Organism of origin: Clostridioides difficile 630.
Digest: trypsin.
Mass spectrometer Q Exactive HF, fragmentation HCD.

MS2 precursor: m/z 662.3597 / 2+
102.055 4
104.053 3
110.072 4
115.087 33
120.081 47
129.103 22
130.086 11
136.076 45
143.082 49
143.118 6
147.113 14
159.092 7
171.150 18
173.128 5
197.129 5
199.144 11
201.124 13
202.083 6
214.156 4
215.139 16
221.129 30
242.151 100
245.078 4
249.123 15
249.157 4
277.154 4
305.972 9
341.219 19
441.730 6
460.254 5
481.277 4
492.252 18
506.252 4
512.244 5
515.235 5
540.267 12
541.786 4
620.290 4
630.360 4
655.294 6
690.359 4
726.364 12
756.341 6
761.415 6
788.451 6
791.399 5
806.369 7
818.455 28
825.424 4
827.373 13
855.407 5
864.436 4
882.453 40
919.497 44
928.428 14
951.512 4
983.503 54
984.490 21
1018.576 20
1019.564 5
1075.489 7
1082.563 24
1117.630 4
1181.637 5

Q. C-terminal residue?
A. K = lysine.

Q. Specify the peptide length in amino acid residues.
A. Length: 11 residues.

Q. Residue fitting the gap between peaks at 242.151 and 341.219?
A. The peaks are 99.068 apart, matching valine (V) with residue mass 99.068.

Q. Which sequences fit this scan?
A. (+43.01)-VVVTGVEM(+15.99)FRK
How sure: 90%

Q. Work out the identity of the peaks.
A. 242.151 -> b2; 983.503 -> y8; 143.082 -> b1; 120.081 -> F immonium; 919.497 -> y8-CH4SO; 882.453 -> y7; 115.087 -> a1; 818.455 -> y7-CH4SO; 1082.563 -> y9; 129.103 -> y1-H2O; 1018.576 -> y9-CH4SO; 341.219 -> b3; 171.150 -> internal-VV-CO; 492.252 -> y8^2; 147.113 -> y1; 201.124 -> internal-VT; 726.364 -> y5; 130.086 -> y1-NH3; 199.144 -> internal-VV; 441.730 -> y7^2; 460.254 -> y8-CH4SO^2; 1181.637 -> y10; 173.128 -> internal-VT-CO; 102.055 -> E immonium; 541.786 -> y9^2; 630.360 -> prec-CH4SO^2; 481.277 -> b5-H2O; 825.424 -> y6; 214.156 -> a2; 864.436 -> y7-H2O; 104.053 -> M immonium

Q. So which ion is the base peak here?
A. m/z 242.151 is assigned as b2, that is, the first 2 residues (VV), charge 1+.

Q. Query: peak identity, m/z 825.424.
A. The peak at m/z 825.424 comes from y6, that is, the last 6 residues (VEMFRK), charge 1+.

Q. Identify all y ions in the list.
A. y1, y5, y6, y7, y8, y9 and y10.